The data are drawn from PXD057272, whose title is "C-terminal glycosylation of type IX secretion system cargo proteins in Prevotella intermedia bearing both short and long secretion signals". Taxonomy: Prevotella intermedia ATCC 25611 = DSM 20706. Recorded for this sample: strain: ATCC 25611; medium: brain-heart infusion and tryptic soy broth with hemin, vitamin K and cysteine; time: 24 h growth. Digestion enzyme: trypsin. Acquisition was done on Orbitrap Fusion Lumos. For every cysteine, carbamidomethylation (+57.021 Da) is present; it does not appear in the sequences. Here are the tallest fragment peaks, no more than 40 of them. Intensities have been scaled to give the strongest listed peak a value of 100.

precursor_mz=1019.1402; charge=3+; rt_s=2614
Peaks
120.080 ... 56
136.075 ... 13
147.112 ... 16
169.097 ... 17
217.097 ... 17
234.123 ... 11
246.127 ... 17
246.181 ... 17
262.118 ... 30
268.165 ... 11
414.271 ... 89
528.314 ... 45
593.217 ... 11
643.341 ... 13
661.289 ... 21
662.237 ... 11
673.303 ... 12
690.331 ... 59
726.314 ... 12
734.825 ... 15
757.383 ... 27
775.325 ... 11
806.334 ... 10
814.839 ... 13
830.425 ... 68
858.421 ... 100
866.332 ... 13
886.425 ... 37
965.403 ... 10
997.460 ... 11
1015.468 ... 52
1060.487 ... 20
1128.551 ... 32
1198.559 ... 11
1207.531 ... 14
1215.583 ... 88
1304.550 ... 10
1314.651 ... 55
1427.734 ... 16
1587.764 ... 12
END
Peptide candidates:
- FNTNGRPAW[+15.9949]M[+15.9949]NFCIVSLEENDNPAVK	strong
Calculated monoisotopic mass: 3054.3964 Da
Error: +0.8 ppm
Explained intensity: 90%
Bonds covered: 19 of 25
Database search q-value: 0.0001
Precursor neutral mass: 3054.399 Da
Fragment annotation: 858.421 (b8) | 414.271 (y4) | 1215.583 (y11) | 830.425 (a8) | 690.331 (b6) | 120.080 (F immonium) | 1314.651 (y12) | 1015.468 (y9) | 528.314 (y5) | 886.425 (y8) | 1128.551 (y10) | 262.118 (b2) | 757.383 (y7) | 661.289 (b11 2+) | 1060.487 (b9) | 169.097 (PA internal) | 246.181 (y2) | 147.112 (y1) | 1427.734 (y13) | 734.825 (b12 2+) | 1207.531 (b10) | 643.341 (y6) | 814.839 (b13 2+) | 673.303 (b6-NH3) | 726.314 (b12-NH3 2+) | 1587.764 (y14) | 234.123 (a2) | 1198.559 (y11-NH3) | 997.460 (y9-H2O) | 268.165 (PAV internal) | 1304.550 (b11-NH3)